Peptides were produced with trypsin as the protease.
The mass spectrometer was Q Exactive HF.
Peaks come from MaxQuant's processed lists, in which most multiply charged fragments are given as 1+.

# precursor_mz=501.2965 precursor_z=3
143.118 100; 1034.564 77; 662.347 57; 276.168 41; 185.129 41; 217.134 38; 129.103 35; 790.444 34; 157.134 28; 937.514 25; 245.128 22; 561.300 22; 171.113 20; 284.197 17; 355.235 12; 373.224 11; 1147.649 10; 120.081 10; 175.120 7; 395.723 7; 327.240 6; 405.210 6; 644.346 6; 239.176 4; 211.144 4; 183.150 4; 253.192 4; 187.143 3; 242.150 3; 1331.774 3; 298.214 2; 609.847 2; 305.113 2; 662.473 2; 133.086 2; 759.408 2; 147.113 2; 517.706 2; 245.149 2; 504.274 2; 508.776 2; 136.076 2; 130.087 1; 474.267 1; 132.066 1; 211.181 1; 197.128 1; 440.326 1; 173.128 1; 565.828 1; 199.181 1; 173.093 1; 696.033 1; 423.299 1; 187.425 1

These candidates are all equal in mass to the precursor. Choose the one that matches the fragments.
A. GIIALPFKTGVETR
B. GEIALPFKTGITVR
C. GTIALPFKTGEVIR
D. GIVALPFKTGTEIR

A, which is GIIALPFKTGVETR.

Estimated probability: 99%
Peak annotations:
175.120 y1
276.168 y2
405.210 y3
504.274 y4
561.300 y5
662.347 y6
790.444 y7
395.723 y7++
937.514 y8
1034.564 y9
1147.649 y10
609.847 y11++
1331.774 y12
171.113 b2
284.197 b3
355.235 b4
508.776 y9-H2O++
143.118 a2
327.240 a4
157.134 int IA-CO
183.150 int LP-CO
185.129 int IA
211.144 int LP
217.134 int PF-CO
245.128 int PF
298.214 int IIA
373.224 int PFK
120.081 Imm-F